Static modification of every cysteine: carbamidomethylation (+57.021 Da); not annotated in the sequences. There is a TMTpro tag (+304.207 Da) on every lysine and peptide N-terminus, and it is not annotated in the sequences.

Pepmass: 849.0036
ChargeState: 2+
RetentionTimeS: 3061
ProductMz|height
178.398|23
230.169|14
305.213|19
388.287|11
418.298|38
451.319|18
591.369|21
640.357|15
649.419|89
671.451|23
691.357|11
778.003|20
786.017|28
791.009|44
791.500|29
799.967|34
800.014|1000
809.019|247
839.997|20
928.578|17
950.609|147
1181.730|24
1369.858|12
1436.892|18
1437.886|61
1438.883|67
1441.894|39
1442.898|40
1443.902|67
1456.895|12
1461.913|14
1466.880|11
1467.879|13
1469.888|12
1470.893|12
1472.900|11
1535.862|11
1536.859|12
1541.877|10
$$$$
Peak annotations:
ion	m/z
y1+ +K	451.319
y3+ +PT	649.419
y8++	640.357
b1+ +I	418.298
b3+ +PR	671.451
y6-H3PO4+	928.578
y8-H3PO4+	1181.730
y8-H3PO4++	591.369
b6-H3PO4+	950.609
precursor-H3PO4++	800.014
precursor-H2O++	839.997
intact tag	305.213
Matches:
1. IPRPLS[Phospho]PTK: 95%
2. LPRPLS[Phospho]PTK: 5%
Modified residues: phosphorylation on S6
Elemental formula: C62[13C]14H132N15[15N]4O21P
Error: -0.4 ppm
Matched intensity: 62%
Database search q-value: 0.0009

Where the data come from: The biological source of the sample is Homo sapiens. Recorded for this sample: extract: phosphopeptide enrichment (Fe-NTA). Digest: trypsin. The instrument in this experiment was Orbitrap Fusion Lumos; ions were fragmented by HCD.